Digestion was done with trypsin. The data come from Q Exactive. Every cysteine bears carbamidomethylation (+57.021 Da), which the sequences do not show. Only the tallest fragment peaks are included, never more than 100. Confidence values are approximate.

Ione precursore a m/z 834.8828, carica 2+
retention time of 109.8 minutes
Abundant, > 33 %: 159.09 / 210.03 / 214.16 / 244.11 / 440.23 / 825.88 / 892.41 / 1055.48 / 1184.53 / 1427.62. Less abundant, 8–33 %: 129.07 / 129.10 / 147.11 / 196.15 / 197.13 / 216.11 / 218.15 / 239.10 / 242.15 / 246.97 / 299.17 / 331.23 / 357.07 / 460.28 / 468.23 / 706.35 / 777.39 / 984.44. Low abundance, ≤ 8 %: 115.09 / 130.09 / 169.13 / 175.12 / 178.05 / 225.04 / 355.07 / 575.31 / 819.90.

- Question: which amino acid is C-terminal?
  Lysine, i.e. K.

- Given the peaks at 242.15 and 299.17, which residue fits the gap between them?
  Measured gap 57.02 versus residue mass 57.02: a match to glycine (G).

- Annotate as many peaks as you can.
  129.10 -> y1-H2O, 130.09 -> y1-NH3, 147.11 -> y1, 159.09 -> immonium W, 214.16 -> a2, 216.11 -> int GW-CO, 218.15 -> y2, 242.15 -> b2, 244.11 -> int GW, 299.17 -> b3, 331.23 -> y3, 460.28 -> y4, 468.23 -> b4-NH3, 575.31 -> y5, 706.35 -> y6, 777.39 -> y7, 825.88 -> precursor-H2O^2, 892.41 -> y8, 1055.48 -> y9, 1184.53 -> y10, 1427.62 -> y12

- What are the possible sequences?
  QIGWEYDAMDEIAK
Reliability: 0.99
Other candidates: nothing close

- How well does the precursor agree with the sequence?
  Theoretical m/z = 834.8823, thus error = +0.6 ppm.

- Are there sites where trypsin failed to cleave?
  None.

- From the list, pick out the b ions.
  b2 and b3.